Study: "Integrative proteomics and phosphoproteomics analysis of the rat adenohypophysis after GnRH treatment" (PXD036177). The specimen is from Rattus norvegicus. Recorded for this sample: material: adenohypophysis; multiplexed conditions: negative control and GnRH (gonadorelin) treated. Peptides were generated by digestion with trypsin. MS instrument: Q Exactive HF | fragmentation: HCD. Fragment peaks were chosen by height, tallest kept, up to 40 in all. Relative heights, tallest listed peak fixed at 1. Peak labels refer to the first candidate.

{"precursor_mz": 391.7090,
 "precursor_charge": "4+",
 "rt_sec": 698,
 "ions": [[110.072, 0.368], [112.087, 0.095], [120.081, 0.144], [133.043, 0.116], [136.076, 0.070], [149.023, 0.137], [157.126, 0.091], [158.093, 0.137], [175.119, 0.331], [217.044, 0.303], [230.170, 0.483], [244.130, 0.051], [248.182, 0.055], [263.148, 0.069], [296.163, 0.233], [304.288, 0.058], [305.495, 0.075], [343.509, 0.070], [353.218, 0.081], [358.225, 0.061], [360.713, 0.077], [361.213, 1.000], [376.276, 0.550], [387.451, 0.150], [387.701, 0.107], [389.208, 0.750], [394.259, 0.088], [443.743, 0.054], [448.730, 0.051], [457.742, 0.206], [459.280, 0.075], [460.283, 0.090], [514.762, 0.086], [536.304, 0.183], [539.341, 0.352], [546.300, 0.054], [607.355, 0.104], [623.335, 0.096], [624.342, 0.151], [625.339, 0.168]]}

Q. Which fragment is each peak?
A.
376.276  y1
536.304  y2
389.208  b4 2+
457.742  b5 2+
305.495  b5 3+
514.762  b6 2+
343.509  b6 3+
448.730  b5-H2O 2+
387.451  precursor-NH3 4+
110.072  immonium H
112.087  immonium R-NH3
120.081  immonium F
133.043  immonium C(cam)
230.170  tag ion
387.701  precursor-NH3 4+ iso1

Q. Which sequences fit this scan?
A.
1. [+229.1629]-FREDHNC[+57.0215]K[+229.1629]: secure